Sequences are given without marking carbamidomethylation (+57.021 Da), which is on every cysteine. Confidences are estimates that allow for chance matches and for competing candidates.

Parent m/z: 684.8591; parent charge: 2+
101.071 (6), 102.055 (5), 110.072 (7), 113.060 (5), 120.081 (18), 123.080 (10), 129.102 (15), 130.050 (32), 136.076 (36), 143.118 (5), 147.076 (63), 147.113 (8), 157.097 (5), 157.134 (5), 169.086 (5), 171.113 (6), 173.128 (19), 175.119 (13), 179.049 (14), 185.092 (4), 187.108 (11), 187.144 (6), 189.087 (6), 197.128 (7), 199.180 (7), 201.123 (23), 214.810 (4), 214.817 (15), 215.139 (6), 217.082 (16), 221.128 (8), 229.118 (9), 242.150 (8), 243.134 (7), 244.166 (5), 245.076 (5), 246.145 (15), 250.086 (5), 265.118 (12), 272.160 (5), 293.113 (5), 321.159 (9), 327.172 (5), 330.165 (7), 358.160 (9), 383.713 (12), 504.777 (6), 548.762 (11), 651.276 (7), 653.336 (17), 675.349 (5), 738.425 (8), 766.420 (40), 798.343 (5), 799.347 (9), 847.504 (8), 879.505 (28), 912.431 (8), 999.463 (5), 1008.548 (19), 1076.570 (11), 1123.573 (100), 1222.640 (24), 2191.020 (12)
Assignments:
101.071 imm. Q
102.055 imm. E
130.050 y1-17
147.076 y1
215.139 int LE-28
217.082 int ED-28
229.118 y2-17
242.150 int QL
243.134 int LE
245.076 int ED
246.145 y2
327.172 b6^2
358.160 int LED
383.713 b7^2
504.777 b9^2
653.336 b6
738.425 a7
766.420 b7
879.505 b8
1008.548 b9
1123.573 b10
1222.640 b11
First choice: RPEAAQLLEDVQ, probability 0.99
Calculated monoisotopic mass: 1367.7045 Da
Intensity explained: 53%
Backbone bonds with an ion: 6 of 11
From protein: Cysteine--tRNA ligase, cytoplasmic (CARS1, P49589)
Location: 119-130
Organism: Homo sapiens
Measured neutral mass: 1367.704 Da
Cleavage: one end was not made by the enzyme

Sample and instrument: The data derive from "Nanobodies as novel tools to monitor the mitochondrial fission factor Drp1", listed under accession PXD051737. Sample species: Homo sapiens. Conditions of this sample: strain: U2OS; material: cell lysate pull-down (bound fraction); extract: nanotrap immunoprecipitation. The sample was digested using trypsin. The peptides were measured on Q Exactive HF. These are deconvoluted peaks, so an ion of higher charge, the precursor included, can appear at its 1+ m/z.